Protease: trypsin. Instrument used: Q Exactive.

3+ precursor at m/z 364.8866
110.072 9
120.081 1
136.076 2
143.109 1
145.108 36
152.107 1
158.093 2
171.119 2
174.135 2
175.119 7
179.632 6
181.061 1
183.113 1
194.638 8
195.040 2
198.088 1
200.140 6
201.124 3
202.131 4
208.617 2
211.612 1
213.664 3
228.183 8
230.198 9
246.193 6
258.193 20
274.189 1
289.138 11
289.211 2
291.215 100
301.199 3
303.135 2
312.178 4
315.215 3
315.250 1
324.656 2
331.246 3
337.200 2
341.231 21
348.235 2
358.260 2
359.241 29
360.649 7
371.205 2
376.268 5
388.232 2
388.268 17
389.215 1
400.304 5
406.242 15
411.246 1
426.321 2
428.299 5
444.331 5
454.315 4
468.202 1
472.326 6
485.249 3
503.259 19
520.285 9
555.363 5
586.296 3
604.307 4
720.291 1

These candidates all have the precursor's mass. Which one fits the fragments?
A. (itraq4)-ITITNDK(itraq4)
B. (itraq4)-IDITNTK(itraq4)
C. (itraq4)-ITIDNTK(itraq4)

A fits best. How many b and y ions does each candidate match? 6 for A, 2 for B and 4 for C.

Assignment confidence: 0.99
Ion assignments:
- 291.215: y1
- 145.108: whole tag
- 359.241: b2
- 341.231: b2-H2O
- 258.193: b1
- 503.259: y3-NH3
- 406.242: y2
- 230.198: a1
- 520.285: y3
- 472.326: b3
- 444.331: a3
- 555.363: b4-H2O
- 454.315: b3-H2O
- 604.307: y4-NH3
- 331.246: a2
- 388.232: y2-H2O
- 274.189: y1-NH3
- 389.215: y2-NH3